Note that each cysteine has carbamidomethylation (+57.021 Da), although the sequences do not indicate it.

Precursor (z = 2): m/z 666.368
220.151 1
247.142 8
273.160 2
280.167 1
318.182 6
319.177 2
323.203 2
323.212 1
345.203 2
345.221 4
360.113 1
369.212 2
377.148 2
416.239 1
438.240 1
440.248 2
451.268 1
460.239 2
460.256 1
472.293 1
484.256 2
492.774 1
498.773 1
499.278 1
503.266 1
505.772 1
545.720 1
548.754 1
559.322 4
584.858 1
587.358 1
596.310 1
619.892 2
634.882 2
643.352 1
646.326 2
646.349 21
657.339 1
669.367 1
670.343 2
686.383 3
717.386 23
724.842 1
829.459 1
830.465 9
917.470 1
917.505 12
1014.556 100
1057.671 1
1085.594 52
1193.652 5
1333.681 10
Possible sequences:
1) FVAPSLASVDGLR, probability 99%
Monoisotopic mass: 1330.7245 Da; Matched intensity: 80%; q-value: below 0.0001; Order not fixed by the main ion series: F1-V2, G11-R13
Interpreted peaks:
mz,ion
345.221,y3 +GLR
460.256,y4 +D
559.322,y5 +V
646.349,y6 +S
717.386,y7 +A
830.465,y8 +L
917.505,y9 +S
1014.556,y10 +P
1085.594,y11 +A
247.142,b2 +FV
318.182,b3 +A
686.383,b7
498.773,y10-H2O++
499.278,y10-NH3++
484.256,b5-H2O
369.212,internal APSL

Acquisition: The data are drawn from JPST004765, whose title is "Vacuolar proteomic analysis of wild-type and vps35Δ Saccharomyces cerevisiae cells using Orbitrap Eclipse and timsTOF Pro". Species sampled: Saccharomyces cerevisiae. Experimental condition: strain: BY4741; material: isolated vacuoles; genotype: wild type; time: stationary phase. Protease: trypsin.